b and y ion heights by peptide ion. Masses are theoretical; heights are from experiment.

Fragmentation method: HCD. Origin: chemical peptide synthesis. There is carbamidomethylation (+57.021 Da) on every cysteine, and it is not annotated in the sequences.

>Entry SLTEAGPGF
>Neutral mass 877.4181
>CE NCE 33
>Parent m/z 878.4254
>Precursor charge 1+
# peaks
320.160: 100 "y3"
377.182: 50 "y4"
201.123: 11 "b2"
448.219: 11 "y5"
223.108: 6 "y2"
302.171: 5 "b3"
431.214: 4 "b4"
559.272: 4 "b6"
502.251: 3 "b5"
166.086: 2 "y1"
//

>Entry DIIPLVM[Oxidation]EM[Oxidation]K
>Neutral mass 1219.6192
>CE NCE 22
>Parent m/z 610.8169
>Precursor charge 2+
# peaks
440.219: 100 "y7²⁺"
879.431: 97 "y7"
229.118: 49 "b2"
496.761: 30 "y8²⁺"
342.202: 25 "b3"
992.516: 5 "y8"
669.295: 3 "y5"
570.226: 2 "y4"
782.379: 2 "y6"
//

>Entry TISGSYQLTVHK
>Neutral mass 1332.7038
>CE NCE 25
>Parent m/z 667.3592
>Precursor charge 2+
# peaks
1119.579: 100 "y10"
560.293: 67 "y10²⁺"
215.139: 33 "b2"
1032.547: 18 "y9"
284.172: 10 "y2"
888.494: 10 "y7"
484.288: 8 "y4"
302.171: 7 "b3"
597.372: 7 "y5"
616.835: 7 "y11²⁺"
975.526: 7 "y8"
516.777: 6 "y9²⁺"
725.430: 6 "y6"
147.113: 5 "y1"
383.240: 4 "y3"
1187.605: 3 "b11"
446.225: 2 "b5"
488.267: 2 "y8²⁺"
737.346: 2 "b7"
850.430: 2 "b8"
//

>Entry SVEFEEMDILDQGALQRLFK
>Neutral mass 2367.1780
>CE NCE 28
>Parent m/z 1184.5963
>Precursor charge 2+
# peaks
1060.626: 100 "y9"
1175.653: 83 "y10"
967.371: 33 "b8"
1027.025: 24 "y17²⁺"
1288.737: 22 "y11"
1080.455: 17 "b9"
1091.546: 17 "y18²⁺"
721.304: 16 "b6"
888.969: 14 "y15²⁺"
932.568: 14 "y8"
316.150: 13 "b3"
1308.566: 12 "b11"
1401.821: 12 "y12"
592.261: 11 "b5"
1193.539: 7 "b10"
463.219: 6 "b4"
824.448: 6 "y14²⁺"
852.344: 6 "b7"
1516.848: 6 "y13"
953.491: 5 "y16²⁺"
563.366: 4 "y4"
187.108: 3 "b2"
407.265: 3 "y3"
//